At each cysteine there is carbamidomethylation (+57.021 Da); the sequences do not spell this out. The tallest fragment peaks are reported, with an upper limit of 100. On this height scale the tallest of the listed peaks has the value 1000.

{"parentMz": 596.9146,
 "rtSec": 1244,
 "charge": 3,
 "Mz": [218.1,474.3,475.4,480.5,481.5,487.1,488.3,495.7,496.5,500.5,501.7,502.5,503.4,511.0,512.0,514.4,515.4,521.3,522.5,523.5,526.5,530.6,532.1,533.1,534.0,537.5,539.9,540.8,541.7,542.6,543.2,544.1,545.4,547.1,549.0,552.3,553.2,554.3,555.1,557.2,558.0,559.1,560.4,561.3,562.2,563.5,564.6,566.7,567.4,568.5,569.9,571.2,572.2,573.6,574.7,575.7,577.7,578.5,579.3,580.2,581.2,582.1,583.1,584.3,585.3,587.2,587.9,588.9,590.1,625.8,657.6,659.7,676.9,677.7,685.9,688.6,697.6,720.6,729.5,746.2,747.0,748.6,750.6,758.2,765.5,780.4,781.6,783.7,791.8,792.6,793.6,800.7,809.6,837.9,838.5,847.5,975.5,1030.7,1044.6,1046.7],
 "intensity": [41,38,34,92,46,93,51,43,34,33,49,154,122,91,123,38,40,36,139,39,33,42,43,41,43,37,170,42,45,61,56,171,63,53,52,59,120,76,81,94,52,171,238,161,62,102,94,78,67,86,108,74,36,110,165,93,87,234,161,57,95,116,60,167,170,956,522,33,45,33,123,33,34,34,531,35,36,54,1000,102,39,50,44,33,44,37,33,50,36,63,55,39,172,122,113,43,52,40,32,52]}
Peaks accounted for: 729.5 y13²⁺, 685.9 y12²⁺, 809.6 y14²⁺, 559.1 y15³⁺, 522.5 b11²⁺, 657.6 y11²⁺, 837.9 y15²⁺, 746.2 y6, 557.2 y9²⁺, 747.0 y6 iso1
Putative IDs:
1. GGGCSGLSYGM[+15.9949]GFEHEK, 0.99
Modifications: oxidation on M11
Monoisotopic mass: 1787.7243 Da
Precursor error: -1.3 ppm
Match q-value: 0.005
Species: Bacillus subtilis
Neutral mass: 1787.722 Da
Stretches of unproven order: L7-S8, Y9-M11, G12-K17

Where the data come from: Source organism: Bacillus subtilis subsp. subtilis str. 168. Sample conditions: strain: 168 trp+; material: cells (intracellular proteins); extract: Lys-C digest; method: LTQ Orbitrap Elite, CID. Fragmentation technique: CID. Fragment masses are of low resolution, good to about 0.5 m/z.